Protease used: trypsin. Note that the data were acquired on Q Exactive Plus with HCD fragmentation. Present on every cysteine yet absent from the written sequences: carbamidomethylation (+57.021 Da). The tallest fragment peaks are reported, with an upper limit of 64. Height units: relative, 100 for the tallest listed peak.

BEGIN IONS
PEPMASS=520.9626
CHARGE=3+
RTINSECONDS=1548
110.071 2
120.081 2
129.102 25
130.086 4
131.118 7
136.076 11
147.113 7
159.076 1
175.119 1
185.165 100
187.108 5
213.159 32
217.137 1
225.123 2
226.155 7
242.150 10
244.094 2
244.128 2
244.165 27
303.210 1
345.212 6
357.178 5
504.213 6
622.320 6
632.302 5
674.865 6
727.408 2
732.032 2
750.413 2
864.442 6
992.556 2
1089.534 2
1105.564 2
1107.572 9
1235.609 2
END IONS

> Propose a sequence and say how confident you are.
LVIQDKNKYNTPK
Probability: 99%

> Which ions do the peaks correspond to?
147.113 -> y1, 244.165 -> y2, 345.212 -> y3, 622.320 -> y5, 750.413 -> y6, 992.556 -> y8, 1107.572 -> y9, 674.865 -> y11++, 213.159 -> b2, 129.102 -> y1-H2O, 130.086 -> y1-NH3, 226.155 -> y2-H2O, 185.165 -> a2, 242.150 -> internal-IQ, 244.094 -> internal-QD, 244.128 -> internal-DK, 357.178 -> internal-IQD, 136.076 -> immonium Y

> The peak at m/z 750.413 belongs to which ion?
At m/z 750.413 the ion is y6, which denotes the last 6 residues (KYNTPK), charge 1+.

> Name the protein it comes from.
Large ribosomal subunit protein uL18 (RPL5, P46777), residues 36 to 48.

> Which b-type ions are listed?
b2.